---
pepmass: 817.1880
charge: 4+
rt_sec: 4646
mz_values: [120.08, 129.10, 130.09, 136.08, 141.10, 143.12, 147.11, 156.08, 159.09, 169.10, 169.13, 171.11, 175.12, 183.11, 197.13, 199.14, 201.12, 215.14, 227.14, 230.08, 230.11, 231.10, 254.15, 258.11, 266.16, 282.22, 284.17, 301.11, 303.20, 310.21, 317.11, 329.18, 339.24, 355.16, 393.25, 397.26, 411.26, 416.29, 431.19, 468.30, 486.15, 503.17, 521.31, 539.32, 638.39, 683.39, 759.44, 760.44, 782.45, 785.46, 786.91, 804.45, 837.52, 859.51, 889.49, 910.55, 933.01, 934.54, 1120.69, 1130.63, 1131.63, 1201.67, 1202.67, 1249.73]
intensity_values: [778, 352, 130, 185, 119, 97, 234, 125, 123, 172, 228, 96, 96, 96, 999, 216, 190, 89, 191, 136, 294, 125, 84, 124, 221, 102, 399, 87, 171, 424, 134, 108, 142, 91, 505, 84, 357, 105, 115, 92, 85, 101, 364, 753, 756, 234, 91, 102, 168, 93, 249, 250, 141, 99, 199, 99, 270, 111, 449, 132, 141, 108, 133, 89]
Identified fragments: none made
Top candidate: unassigned
Observed mass: 3264.723 Da

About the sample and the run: Digestion enzyme: trypsin. Fragmentation: HCD; instrument: Q Exactive.